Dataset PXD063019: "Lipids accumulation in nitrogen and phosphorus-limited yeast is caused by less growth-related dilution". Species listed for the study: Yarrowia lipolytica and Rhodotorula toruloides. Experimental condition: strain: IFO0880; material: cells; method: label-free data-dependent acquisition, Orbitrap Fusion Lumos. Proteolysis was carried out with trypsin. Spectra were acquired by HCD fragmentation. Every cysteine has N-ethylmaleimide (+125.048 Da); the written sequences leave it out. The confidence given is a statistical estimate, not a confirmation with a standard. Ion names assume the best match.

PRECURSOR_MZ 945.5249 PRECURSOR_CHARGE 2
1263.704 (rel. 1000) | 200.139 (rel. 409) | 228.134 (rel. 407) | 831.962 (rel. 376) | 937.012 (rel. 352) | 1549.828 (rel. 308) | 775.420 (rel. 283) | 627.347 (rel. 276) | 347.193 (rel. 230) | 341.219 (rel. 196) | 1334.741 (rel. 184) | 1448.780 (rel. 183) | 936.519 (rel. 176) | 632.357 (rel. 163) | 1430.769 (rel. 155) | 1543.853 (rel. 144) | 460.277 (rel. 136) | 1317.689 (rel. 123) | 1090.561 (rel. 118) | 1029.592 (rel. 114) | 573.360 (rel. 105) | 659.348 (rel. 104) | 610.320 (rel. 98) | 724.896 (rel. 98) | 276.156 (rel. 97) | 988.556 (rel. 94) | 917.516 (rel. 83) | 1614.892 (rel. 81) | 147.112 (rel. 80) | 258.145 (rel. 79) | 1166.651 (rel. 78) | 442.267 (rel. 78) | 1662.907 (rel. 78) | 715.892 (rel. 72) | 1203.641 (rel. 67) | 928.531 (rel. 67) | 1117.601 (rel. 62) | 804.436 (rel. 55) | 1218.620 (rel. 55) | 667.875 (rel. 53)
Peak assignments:
* 147.11 = y1
* 276.16 = y2
* 347.19 = y3
* 460.28 = y4
* 573.36 = y5
* 1029.59 = y9
* 1166.65 = y10
* 1263.70 = y11
* 632.36 = y11²⁺
* 1334.74 = y12
* 667.88 = y12²⁺
* 1448.78 = y13
* 724.90 = y13²⁺
* 1549.83 = y14
* 775.42 = y14²⁺
* 1662.91 = y15
* 831.96 = y15²⁺
* 228.13 = b2
* 341.22 = b3
* 442.27 = b4
* 627.35 = b6
* 1090.56 = b10
* 1218.62 = b11
* 1317.69 = b12
* 659.35 = b12²⁺
* 1430.77 = b13
* 715.89 = b13²⁺
* 1543.85 = b14
* 1614.89 = b15
* 258.15 = y2-H2O
* 610.32 = b6-NH3
* 200.14 = a2
* 936.52 = p-H2O²⁺
* 937.01 = p-NH3²⁺
Best hit: NIITNAPHTQQVLLAEK (99%)
Precursor error: -1.0 ppm
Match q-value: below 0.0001
Observed mass: 1889.035 Da